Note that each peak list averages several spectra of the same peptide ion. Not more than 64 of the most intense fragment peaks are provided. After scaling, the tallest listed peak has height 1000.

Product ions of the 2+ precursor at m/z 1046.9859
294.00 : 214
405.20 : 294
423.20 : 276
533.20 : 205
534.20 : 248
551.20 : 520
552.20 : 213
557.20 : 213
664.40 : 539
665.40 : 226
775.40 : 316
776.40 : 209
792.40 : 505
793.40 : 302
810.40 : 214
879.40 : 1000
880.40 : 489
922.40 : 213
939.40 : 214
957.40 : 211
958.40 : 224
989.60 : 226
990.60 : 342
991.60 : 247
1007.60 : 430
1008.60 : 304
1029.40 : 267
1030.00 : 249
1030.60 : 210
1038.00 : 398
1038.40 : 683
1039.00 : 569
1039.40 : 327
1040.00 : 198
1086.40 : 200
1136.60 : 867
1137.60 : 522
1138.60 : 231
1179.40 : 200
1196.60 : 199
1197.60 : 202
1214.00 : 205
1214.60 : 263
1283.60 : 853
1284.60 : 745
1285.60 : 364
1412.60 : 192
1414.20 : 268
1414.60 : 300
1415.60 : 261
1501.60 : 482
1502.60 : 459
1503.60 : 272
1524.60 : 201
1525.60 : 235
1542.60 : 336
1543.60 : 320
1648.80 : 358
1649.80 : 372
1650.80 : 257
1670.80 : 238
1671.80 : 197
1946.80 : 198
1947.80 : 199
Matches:
  GSSNVFSMFEQSQIQEFK (confidence 99%)
Formula: C92H137N23O31S | Monoisotopic mass: 2091.9572 Da | Explained intensity: 73% | Bonds covered: 13 of 17 | Residues the ladder does not order: G1-V5
Peak assignments: {"294.00": "y(2)", "405.20": "y(3)-H2O", "423.20": "y(3)", "533.20": "y(4)-H2O", "534.20": "y(4)-NH3", "551.20": "y(4)", "552.20": "y(4) isotope", "664.40": "y(5)", "665.40": "y(5) isotope", "792.40": "y(6)", "793.40": "y(6) isotope", "810.40": "b(8)", "879.40": "y(7)", "880.40": "y(7) isotope", "922.40": "y(15)-H2O 2+", "939.40": "b(9)-H2O", "957.40": "b(9)", "989.60": "y(8)-H2O", "1007.60": "y(8)", "1008.60": "y(8) isotope", "1038.00": "prec-H2O 2+", "1086.40": "b(10)", "1136.60": "y(9)", "1137.60": "y(9) isotope", "1196.60": "b(11)-H2O", "1197.60": "b(11)-NH3", "1214.60": "b(11)", "1283.60": "y(10)", "1284.60": "y(10) isotope", "1412.60": "b(13)-NH3", "1414.60": "y(11)", "1415.60": "y(11) isotope", "1501.60": "y(12)", "1502.60": "y(12) isotope", "1524.60": "b(14)-H2O", "1525.60": "b(14)-NH3", "1542.60": "b(14)", "1543.60": "b(14) isotope", "1648.80": "y(13)", "1649.80": "y(13) isotope", "1670.80": "b(15)", "1671.80": "b(15) isotope", "1946.80": "b(17)", "1947.80": "b(17) isotope"}

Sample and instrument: Derived from Danio rerio. Fragmentation used: CID. Low-resolution MS/MS; allow 0.5 m/z on fragment masses.